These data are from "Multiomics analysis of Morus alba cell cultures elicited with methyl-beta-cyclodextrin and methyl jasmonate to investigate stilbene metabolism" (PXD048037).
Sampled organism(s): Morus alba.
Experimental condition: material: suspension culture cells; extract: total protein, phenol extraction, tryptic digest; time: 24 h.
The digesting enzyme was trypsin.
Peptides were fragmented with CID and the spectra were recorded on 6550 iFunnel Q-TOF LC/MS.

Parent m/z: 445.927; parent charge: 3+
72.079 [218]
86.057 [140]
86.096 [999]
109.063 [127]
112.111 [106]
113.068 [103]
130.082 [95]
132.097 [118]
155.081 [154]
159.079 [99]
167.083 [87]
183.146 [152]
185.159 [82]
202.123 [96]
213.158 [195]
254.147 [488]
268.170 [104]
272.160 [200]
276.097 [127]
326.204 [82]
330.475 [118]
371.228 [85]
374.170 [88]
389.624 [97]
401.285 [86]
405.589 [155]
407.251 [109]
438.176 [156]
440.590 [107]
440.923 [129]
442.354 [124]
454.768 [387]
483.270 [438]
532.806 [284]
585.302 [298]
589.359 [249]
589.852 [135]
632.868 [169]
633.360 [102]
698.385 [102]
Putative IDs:
1. ASLVSAVLYEKR (0.30)
Fragment annotation:
imm. V	72.079
imm. L/I	86.096
b2	159.079
internal-LV	213.158
b3-H2O	254.147
b3	272.160
b4	371.228
y8(2+)	483.270
y9(2+)	532.806
y10(2+)	589.359
y11(2+)	632.868